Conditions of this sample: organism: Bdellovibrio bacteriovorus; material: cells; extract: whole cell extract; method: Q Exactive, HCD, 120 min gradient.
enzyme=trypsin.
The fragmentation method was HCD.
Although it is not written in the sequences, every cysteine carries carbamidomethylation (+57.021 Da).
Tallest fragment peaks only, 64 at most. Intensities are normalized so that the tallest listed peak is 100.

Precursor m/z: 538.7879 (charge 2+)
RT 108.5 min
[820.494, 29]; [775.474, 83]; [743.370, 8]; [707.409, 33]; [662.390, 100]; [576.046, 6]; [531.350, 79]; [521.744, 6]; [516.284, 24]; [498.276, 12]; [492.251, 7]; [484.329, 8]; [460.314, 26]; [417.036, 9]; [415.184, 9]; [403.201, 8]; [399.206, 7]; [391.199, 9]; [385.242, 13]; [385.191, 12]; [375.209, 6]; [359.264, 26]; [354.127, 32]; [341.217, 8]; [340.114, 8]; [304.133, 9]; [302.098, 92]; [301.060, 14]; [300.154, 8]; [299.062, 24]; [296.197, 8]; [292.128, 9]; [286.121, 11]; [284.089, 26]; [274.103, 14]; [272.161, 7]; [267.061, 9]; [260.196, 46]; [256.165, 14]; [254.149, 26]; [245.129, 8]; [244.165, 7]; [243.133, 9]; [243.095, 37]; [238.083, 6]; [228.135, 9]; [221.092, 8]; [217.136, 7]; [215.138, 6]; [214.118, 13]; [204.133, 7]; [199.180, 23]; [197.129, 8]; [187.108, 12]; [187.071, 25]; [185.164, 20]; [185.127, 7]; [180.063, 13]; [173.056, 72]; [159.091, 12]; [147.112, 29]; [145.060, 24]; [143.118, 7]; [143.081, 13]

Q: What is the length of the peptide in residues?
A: Number of residues: 10.

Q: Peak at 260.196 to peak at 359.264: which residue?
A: The two peaks differ by 99.068; this matches valine (V), residue mass 99.068.

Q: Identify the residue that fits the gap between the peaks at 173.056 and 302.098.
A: A gap of 129.042 fits glutamate (E), residue mass 129.043.

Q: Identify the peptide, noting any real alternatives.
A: DGELMATVLK
Chance of being right: 99%

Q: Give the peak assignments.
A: 145.060 = a2 | 147.112 = y1 | 173.056 = b2 | 187.071 = int. GE | 215.138 = int. EL-CO | 217.136 = int. LM-CO | 243.133 = int. EL | 245.129 = int. LM | 254.149 = int. ATV-H2O | 260.196 = y2 | 272.161 = int. ATV | 274.103 = a3 | 284.089 = b3-H2O | 286.121 = int. MAT-H2O | 300.154 = int. GEL | 302.098 = b3 | 304.133 = int. MAT | 359.264 = y3 | 385.242 = int. ATVL | 403.201 = int. MATV | 415.184 = b4 | 460.314 = y4 | 531.350 = y5 | 662.390 = y6 | 775.474 = y7

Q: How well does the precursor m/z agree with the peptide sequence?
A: Since the calculated m/z is 538.7864, the error works out to +2.7 ppm.

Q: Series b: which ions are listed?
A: b2, b3 and b4.